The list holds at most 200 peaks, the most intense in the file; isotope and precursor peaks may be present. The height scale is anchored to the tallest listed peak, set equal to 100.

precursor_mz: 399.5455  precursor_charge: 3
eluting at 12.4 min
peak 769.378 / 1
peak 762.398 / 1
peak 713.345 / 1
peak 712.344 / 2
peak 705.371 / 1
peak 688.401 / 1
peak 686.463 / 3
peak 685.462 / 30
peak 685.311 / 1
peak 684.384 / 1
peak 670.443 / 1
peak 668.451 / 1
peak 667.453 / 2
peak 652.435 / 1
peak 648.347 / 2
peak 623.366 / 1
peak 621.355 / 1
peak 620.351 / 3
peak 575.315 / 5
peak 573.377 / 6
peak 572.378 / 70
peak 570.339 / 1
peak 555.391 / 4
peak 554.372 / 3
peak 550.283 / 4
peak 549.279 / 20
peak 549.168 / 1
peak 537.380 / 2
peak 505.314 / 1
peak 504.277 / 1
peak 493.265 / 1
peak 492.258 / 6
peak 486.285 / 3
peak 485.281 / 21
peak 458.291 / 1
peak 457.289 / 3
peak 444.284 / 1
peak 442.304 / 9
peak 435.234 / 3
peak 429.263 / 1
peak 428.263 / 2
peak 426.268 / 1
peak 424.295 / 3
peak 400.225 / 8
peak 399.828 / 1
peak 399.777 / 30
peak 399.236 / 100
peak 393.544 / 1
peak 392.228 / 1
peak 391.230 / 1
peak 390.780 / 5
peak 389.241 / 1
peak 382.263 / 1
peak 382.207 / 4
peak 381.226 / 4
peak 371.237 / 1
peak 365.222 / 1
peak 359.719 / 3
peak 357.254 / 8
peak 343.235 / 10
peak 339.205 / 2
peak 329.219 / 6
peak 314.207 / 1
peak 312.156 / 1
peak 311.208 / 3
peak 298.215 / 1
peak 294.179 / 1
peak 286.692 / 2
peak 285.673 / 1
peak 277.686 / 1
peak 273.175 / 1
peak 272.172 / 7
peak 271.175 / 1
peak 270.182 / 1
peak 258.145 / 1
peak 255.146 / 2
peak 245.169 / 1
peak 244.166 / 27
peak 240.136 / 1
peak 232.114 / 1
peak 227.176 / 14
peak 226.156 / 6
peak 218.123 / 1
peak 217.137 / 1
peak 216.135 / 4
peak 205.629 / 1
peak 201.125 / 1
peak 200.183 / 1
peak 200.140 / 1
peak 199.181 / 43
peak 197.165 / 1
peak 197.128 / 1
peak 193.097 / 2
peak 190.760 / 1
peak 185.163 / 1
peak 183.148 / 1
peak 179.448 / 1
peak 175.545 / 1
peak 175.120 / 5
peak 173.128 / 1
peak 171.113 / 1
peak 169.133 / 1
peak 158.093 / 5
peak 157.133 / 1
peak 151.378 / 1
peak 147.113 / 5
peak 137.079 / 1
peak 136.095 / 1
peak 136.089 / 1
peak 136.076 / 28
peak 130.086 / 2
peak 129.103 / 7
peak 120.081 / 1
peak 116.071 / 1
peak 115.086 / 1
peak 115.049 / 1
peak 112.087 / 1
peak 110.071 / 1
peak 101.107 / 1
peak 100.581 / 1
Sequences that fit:
* RVTAGYGGYPR: 0.99
PTMs: none
Explained intensity: 21%
Backbone bonds with an ion: 7 of 10
Protein's organism: Methanococcus maripaludis
Observed mass: 1195.615 Da
Order taken from the database: R1-A4
Assigned peaks: 175.12: y1 | 272.17: y2 | 435.23: y3 | 218.12: y3++ | 492.26: y4 | 549.28: y5 | 712.34: y6 | 428.26: b4 | 485.28: b5 | 648.35: b6 | 705.37: b7 | 762.40: b8 | 158.09: y1-NH3 | 255.15: y2-NH3 | 120.08: b2-NH3++ | 205.63: b4-H2O++ | 457.29: a5 | 620.35: a6 | 393.54: precursor-H2O+++ | 112.09: immonium R-NH3 | 136.08: immonium Y | 137.08: immonium Y 13C | 273.18: y2 13C | 429.26: b4 13C | 458.29: a5 13C | 486.29: b5 13C | 493.27: y4 13C | 550.28: y5 13C | 621.36: a6 13C | 713.35: y6 13C

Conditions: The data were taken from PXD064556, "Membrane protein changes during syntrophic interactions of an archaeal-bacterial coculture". The study's record names Nitratidesulfovibrio vulgaris str. Hildenborough and Methanococcus maripaludis S2. Recorded for this sample: treatment: monoculture; material: whole cells; medium: CCMA medium, anaerobic, 37 °C; time: stationary phase. The digestion used trypsin. Instrument: Orbitrap Exploris 480; fragmentation: HCD.